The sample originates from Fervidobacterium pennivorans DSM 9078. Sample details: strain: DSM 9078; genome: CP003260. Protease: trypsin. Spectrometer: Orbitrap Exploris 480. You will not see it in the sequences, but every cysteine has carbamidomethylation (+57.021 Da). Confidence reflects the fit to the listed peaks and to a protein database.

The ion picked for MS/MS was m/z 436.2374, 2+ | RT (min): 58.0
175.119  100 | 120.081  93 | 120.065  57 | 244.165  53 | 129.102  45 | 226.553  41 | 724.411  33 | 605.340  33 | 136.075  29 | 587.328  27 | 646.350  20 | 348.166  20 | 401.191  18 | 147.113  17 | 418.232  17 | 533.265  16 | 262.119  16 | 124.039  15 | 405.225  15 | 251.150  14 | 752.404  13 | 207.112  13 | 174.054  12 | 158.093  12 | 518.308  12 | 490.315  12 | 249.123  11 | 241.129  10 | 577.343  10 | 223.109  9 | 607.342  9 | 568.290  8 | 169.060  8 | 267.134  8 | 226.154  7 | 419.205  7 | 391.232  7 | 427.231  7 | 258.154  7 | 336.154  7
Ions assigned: 120.065 y1 +T, 267.134 y2 +F, 258.154 b2 +TR, 405.225 b3 +F, 518.308 b4 +I, 605.340 b5 +S, 752.404 b6 +F, 249.123 y2-H2O, 336.154 y3-H2O, 241.129 b2-NH3, 587.328 b5-H2O, 490.315 a4, 577.343 a5, 724.411 a6, 427.231 precursor-H2O 2+, 120.081 immonium F
Shortlist: {"TRFISFT": "high"}
Modified residues: none | Precursor error: +0.3 ppm | Intensity explained: 41% | Bond coverage: 5 of 6 | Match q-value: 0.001 | Protein match: L-glutamate gamma-semialdehyde dehydrogenase (Ferpe_1995, H9UEV0) | Taxon: Fervidobacterium pennivorans | Precursor neutral mass: 870.460 Da | Termini: one end was not made by the enzyme | Order taken from the database: T1-R2